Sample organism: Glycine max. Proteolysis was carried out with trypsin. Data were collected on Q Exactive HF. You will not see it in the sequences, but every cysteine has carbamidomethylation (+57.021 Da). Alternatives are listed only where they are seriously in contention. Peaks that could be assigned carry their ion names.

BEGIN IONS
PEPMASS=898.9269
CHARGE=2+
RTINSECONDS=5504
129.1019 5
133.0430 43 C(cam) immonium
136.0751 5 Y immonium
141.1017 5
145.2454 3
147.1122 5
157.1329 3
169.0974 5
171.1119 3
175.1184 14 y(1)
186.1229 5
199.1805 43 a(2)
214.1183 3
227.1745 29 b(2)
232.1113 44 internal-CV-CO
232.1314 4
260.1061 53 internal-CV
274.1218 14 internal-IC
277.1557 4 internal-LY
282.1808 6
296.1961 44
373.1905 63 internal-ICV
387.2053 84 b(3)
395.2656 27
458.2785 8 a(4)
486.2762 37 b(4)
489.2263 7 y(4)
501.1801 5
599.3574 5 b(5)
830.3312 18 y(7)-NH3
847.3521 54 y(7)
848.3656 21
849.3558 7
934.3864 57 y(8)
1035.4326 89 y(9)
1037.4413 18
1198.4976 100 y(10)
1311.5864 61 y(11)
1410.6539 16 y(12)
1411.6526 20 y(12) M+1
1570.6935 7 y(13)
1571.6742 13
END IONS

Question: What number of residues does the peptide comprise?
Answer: Residue count: 15.

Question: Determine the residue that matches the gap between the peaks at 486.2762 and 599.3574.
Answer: The gap equals 113.0812 and corresponds to leucine or isoleucine (L/I), which has a residue mass of 113.0841.

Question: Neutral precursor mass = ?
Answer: 1795.839 Da, found by subtracting 1.00728 from the m/z and multiplying the difference by 2.

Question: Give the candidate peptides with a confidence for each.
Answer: LICVLYTSPTCGPCR
Reliability: confident